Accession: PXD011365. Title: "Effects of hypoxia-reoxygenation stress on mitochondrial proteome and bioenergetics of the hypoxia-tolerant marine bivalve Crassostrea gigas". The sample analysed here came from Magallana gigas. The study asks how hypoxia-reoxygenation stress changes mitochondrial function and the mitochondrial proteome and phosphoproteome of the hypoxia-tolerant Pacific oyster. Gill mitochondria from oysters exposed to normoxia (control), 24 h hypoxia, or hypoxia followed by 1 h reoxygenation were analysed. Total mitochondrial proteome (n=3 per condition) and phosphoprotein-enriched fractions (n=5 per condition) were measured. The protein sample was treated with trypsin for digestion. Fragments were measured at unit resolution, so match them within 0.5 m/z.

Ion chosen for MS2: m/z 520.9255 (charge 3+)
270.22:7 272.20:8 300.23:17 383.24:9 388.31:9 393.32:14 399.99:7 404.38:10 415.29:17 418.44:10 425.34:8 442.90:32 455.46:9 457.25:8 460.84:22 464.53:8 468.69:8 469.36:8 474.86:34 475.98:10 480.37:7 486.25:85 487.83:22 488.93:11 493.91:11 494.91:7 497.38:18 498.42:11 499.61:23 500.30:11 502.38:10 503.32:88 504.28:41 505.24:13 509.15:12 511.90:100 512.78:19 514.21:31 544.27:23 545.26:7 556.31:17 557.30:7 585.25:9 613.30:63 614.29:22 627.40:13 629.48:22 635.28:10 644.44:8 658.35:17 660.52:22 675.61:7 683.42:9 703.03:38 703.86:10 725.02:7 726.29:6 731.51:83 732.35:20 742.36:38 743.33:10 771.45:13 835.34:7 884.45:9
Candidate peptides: {"VGM[Oxidation]DRPYIGYFAR": "99%"}
Mods: oxidation on M3
Monoisotopic mass: 1559.7555 Da
Mass error: -0.5 ppm
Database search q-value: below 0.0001
Measured neutral mass: 1559.755 Da
Stretches of unproven order: D4-R5, P6-Y7, A12-R13
Ions assigned:
270.22 7 unknown
272.20 8 unknown
300.23 17 unknown
383.24 9 unknown
388.31 9 unknown
393.32 14 y3
399.99 7 unknown
404.38 10 unknown
415.29 17 unknown
418.44 10 b7(2+)
425.34 8 unknown
442.90 32 unknown
455.46 9 unknown
457.25 8 unknown
460.84 22 unknown
464.53 8 unknown
468.69 8 unknown
469.36 8 unknown
474.86 34 b8(2+)
475.98 10 unknown
480.37 7 unknown
486.25 85 unknown
487.83 22 unknown
488.93 11 unknown
493.91 11 y8(2+)
494.91 7 unknown
497.38 18 unknown
498.42 11 unknown
499.61 23 unknown
500.30 11 unknown
502.38 10 unknown
503.32 88 b9(2+)
504.28 41 unknown
505.24 13 unknown
509.15 12 unknown
511.90 100 unknown
512.78 19 unknown
514.21 31 unknown
544.27 23 unknown
545.26 7 unknown
556.31 17 y4
557.30 7 unknown
585.25 9 unknown
613.30 63 y5
614.29 22 y5 isotope
627.40 13 unknown
629.48 22 y10(2+)
635.28 10 unknown
644.44 8 unknown
658.35 17 b11(2+)
660.52 22 unknown
675.61 7 unknown
683.42 9 unknown
703.03 38 y11(2+)
703.86 10 unknown
725.02 7 unknown
726.29 6 y6
731.51 83 y12(2+)
732.35 20 unknown
742.36 38 unknown
743.33 10 unknown
771.45 13 unknown
835.34 7 b7
884.45 9 unknown